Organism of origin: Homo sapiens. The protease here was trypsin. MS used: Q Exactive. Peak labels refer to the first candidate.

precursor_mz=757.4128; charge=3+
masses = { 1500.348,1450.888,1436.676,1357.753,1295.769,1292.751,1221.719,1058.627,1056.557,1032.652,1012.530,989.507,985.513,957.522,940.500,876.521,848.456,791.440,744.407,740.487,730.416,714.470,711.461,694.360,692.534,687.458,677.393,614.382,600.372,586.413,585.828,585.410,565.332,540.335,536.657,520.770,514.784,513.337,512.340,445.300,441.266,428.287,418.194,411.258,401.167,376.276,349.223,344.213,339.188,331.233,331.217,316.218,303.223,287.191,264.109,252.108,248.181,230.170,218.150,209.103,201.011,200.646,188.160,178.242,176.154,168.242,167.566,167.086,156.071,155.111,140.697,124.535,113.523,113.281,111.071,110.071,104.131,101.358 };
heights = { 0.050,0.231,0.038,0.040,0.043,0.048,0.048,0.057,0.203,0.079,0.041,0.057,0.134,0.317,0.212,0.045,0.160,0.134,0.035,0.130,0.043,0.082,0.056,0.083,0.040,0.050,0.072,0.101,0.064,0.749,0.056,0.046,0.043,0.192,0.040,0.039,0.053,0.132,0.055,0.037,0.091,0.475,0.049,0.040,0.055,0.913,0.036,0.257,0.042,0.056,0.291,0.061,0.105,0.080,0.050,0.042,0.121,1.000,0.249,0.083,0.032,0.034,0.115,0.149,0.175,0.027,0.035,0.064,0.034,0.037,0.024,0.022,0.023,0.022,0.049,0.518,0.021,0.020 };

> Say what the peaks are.
376.276 -> y1, 513.337 -> y2, 614.382 -> y3, 344.213 -> b1, 441.266 -> b2, 540.335 -> b3, 677.393 -> b4, 791.440 -> b5, 848.456 -> b6, 985.513 -> b7, 1056.557 -> b8, 316.218 -> a1, 512.340 -> a3, 957.522 -> a7, 110.071 -> Imm-H, 230.170 -> whole tag

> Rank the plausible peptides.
{"[TMT6plex]-NPVHNGHALLMQDTHK[TMT6plex]": "99%"}

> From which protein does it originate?
Bifunctional 3'-phosphoadenosine 5'-phosphosulfate synthase 1 (PAPSS1, O43252), residues 422 to 437.

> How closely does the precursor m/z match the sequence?
The calculated m/z comes out at 757.4125, for an error of +0.4 ppm.

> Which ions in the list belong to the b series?
b1, b2, b3, b4, b5, b6, b7 and b8.